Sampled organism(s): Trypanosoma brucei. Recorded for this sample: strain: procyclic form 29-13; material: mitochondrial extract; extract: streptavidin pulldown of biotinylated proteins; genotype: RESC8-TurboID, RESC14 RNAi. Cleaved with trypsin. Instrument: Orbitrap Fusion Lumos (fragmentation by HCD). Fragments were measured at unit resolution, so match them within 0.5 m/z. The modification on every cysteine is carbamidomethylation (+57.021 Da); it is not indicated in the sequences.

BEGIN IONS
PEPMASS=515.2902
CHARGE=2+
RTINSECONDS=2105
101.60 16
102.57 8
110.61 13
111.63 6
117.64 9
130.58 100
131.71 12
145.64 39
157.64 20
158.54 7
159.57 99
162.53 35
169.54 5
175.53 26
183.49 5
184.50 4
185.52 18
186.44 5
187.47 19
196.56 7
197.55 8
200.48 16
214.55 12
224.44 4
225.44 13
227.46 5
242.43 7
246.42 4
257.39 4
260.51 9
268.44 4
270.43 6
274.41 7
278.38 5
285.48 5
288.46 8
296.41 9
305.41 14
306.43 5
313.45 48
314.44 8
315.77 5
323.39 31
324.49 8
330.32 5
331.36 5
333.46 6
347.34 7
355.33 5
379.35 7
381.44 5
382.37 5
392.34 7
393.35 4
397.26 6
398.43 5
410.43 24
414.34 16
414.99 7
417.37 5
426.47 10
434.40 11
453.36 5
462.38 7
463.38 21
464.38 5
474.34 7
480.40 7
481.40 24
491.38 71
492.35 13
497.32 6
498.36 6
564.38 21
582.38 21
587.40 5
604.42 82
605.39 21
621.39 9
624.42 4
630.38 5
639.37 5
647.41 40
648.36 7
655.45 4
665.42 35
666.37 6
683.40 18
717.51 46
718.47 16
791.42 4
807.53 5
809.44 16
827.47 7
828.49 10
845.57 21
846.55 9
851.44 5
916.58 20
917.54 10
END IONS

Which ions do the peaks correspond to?
347.34: y3 +GDR; 434.40: y4 +S; 491.38: y5 +G; 604.42: y6 +L; 717.51: y7 +I; 845.57: y8 +Q; 916.58: y9 +A; 313.45: b3 +IAQ; 426.47: b4 +I; 683.40: b7 +LGS; 330.32: y3-17; 417.37: y4-17; 474.34: y5-17; 587.40: y6-17; 828.49: y8-17; 665.42: b7-18; 492.35: y5 M+1; 605.39: y6 M+1; 666.37: b7-18 M+1; 718.47: y7 M+1; 846.55: y8 M+1; 917.54: y9 M+1

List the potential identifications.
IAQILGSGDR
Est. probability: 0.99

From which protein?
Inhibitor of apoptosis-promoting Bax1 (Tb11.02.3570, Q385I6), residues 293 to 302.

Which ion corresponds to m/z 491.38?
At m/z 491.38: y5, corresponding to the last 5 residues (GSGDR), charge 1+.

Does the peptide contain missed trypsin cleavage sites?
The peptide contains none.

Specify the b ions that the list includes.
b3, b4 and b7.